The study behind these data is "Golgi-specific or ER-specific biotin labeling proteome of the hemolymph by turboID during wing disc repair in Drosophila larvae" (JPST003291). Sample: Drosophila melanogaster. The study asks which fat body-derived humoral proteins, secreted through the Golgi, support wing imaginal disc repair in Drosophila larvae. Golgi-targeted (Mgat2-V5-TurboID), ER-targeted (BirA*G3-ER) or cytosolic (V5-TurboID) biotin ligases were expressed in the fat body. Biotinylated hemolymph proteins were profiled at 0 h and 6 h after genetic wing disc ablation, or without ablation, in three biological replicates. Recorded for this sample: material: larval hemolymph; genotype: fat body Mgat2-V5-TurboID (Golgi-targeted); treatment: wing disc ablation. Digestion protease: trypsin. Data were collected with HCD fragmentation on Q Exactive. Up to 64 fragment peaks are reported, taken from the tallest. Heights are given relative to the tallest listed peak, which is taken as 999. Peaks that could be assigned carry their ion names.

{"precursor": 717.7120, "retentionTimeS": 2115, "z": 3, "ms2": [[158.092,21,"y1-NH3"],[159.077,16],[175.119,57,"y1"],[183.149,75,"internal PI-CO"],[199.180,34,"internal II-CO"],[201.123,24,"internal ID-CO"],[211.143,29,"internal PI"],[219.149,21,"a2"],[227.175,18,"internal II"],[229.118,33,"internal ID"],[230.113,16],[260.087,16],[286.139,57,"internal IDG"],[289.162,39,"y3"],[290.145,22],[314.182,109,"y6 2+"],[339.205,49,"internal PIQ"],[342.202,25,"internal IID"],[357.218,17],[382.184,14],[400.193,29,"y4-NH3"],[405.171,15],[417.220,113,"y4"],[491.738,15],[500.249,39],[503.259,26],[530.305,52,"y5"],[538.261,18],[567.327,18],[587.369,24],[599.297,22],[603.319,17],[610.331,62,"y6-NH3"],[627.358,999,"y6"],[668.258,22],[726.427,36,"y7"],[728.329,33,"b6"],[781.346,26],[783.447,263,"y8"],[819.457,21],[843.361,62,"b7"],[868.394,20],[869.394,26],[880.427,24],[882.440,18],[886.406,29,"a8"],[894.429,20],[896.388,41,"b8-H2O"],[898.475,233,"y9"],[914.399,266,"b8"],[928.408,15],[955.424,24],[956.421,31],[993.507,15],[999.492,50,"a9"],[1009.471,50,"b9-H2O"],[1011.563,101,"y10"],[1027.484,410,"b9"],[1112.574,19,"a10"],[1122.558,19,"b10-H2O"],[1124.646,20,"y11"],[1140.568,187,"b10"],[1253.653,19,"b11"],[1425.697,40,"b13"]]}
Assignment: FVNEHTDAIIIDGVPIQGGR
Certainty: 0.99
Mods: none; Formula: C95H151N27O30; Monoisotopic mass: 2150.1120 Da; Share of listed intensity explained: 87%; Cleavages seen: 13 of 19; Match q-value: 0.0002; From protein: Protein Turandot A (TotA, Q8IN44); Position in protein: 76-95; Organism: Drosophila melanogaster; Observed mass: 2150.114 Da